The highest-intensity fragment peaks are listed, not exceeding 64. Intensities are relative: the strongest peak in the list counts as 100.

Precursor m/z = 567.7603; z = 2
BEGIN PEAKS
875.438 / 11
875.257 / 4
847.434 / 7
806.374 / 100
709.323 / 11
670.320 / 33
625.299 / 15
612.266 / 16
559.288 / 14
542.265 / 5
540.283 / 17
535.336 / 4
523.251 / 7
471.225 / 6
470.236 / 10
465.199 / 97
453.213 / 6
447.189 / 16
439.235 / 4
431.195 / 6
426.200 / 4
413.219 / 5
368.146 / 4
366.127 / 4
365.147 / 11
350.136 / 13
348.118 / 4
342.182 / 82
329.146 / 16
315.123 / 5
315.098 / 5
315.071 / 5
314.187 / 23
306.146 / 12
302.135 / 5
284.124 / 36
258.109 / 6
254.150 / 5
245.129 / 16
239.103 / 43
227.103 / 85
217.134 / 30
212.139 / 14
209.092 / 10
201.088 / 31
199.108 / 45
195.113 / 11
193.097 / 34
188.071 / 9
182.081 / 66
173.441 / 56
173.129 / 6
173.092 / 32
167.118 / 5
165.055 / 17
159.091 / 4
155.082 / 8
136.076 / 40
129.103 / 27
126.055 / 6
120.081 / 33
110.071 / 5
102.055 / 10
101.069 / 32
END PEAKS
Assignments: 102.06 (imm. E), 120.08 (imm. F), 136.08 (imm. Y), 167.12 (PP-CO internal), 173.09 (a2), 182.08 (y1), 195.11 (PP internal), 199.11 (PE-CO internal), 201.09 (b2), 209.09 (PE-H2O internal), 217.13 (PF-CO internal), 227.10 (PE internal), 239.10 (y2), 245.13 (PF internal), 258.11 (EQ internal), 284.12 (PEG internal), 329.15 (b3), 342.18 (PPF internal), 350.14 (y3-H2O), 368.15 (y3), 426.20 (b4), 431.20 (FPEG internal), 439.24 (PPFP internal), 447.19 (y4-H2O), 465.20 (y4), 471.23 (PFPE internal), 523.25 (b5), 612.27 (y5), 625.30 (PPFPEG internal), 670.32 (b6), 709.32 (y6), 806.37 (y7)
Rank 1: AEQPPFPEGY [0.99]
Molecular formula: C53H71N11O17; Calculated mass: 1133.5029 Da; Precursor error: +2.7 ppm; Matched intensity: 71%; Backbone bonds with an ion: 8 of 9; From protein: IQ domain-containing protein K (IQCK, Q8N0W5); Protein positions: 64-73; Stretches of unproven order: A1-E2

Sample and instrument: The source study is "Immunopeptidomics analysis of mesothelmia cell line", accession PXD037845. The material is from Homo sapiens. The peptides were measured without protease digestion. Acquired on Orbitrap Fusion.